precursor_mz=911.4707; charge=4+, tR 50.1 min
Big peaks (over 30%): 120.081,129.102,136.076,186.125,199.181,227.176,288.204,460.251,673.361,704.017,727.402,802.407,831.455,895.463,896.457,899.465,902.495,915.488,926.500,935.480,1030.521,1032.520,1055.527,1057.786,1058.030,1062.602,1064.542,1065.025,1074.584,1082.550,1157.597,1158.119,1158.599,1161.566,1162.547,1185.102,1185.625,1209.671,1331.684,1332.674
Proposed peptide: LKEDAGIPEVDEKIMAESATLAGLMDIENVGDLR (0.90)
Modifications: none; Calculated monoisotopic mass: 3641.8168 Da; Cleavages seen: 11 of 33; From protein: Alanine--tRNA ligase (alaS, P61710); Taxon: Methanococcus maripaludis; Neutral mass: 3641.854 Da
What each peak is:
y2+ 288.204
y4+ 460.251
y6+ 673.361
b7+ 727.402
y7+ 802.407
y8+ 915.488
b9-H2O+ 935.480
y9+ 1030.521
b20-H2O++ 1055.527
b20++ 1064.542
y10+ 1161.566
b23++ 1185.102
y12+ 1331.684

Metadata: Species in the dataset: Nitratidesulfovibrio vulgaris str. Hildenborough and Methanococcus maripaludis S2. The sample: treatment: monoculture; material: whole cells; medium: CCMA medium, anaerobic, 37 °C; time: stationary phase. Protease for the digest: trypsin. Note that the data were acquired on Orbitrap Exploris 480 with HCD fragmentation.